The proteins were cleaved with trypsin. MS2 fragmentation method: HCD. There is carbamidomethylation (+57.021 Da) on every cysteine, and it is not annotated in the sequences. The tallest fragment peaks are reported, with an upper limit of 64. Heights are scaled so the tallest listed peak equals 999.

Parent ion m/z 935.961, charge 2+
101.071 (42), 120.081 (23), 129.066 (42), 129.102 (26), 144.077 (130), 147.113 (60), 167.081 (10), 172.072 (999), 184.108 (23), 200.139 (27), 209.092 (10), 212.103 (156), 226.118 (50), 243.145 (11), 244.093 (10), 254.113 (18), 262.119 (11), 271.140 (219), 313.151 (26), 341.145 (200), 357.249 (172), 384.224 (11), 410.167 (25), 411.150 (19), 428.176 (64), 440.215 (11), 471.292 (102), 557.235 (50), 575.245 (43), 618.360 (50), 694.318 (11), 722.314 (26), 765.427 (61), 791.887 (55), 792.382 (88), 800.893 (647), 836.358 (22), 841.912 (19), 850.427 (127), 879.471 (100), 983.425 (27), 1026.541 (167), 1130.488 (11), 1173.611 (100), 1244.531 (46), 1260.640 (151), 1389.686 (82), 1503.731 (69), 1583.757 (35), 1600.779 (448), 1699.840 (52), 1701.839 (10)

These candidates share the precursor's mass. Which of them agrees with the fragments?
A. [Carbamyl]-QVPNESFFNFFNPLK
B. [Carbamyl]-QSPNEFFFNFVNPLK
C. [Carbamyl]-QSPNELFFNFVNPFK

A. The matched b and y ions number 17 for A, 6 for B and 4 for C.

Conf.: 0.99
Fragment annotation:
Imm-Q: 101.071
Imm-F: 120.081
y1-H2O: 129.102
a1: 144.077
y1: 147.113
b1: 172.072
internal-PN-CO: 184.108
internal-PN: 212.103
a2: 243.145
internal-NE: 244.093
b2-NH3: 254.113
internal-FN: 262.119
b2: 271.140
internal-PNE: 341.145
y3: 357.249
internal-PNES: 428.176
internal-VPNE: 440.215
y4: 471.292
internal-PNESF: 575.245
y5: 618.360
internal-PNESFF: 722.314
y6: 765.427
y13-H2O²⁺: 791.887
y13-NH3²⁺: 792.382
y13²⁺: 800.893
y14-NH3²⁺: 841.912
y14²⁺: 850.427
y7: 879.471
y8: 1026.541
y9: 1173.611
y10: 1260.640
y11: 1389.686
y12: 1503.731
y13-NH3: 1583.757
y13: 1600.779
y14: 1699.840